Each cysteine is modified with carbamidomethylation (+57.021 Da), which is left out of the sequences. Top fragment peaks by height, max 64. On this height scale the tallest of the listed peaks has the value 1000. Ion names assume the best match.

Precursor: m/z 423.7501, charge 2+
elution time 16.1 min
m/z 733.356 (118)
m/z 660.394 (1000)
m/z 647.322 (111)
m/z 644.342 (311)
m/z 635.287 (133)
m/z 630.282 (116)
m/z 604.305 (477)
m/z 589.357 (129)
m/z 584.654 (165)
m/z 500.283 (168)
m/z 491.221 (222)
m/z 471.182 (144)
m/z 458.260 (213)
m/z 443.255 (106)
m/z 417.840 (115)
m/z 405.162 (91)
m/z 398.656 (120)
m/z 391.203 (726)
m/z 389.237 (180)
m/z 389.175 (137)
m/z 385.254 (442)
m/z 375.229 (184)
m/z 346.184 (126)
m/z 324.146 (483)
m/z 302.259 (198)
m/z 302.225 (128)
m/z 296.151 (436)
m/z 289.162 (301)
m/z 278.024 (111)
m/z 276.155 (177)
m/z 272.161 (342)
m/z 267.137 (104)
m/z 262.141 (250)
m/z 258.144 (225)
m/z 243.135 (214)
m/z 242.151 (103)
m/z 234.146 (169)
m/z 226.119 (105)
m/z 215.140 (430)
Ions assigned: b3+ 258.14; y2+ 276.16; y3+ 389.24; b4+ 458.26; y4+ 589.36; y5+ 660.39
Putative peptide: SVAK(+72.02)LEK [0.75]
Neutral mass: 845.486 Da

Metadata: The sample was sourced from Homo sapiens. The sample: strain: HepG2; material: cells; health: hepatoblastoma; genotype: SIRT1 knockout; extract: lysine lactylation peptide enrichment (pan anti-Kla). enzyme=trypsin. Acquired on Q Exactive HF with HCD.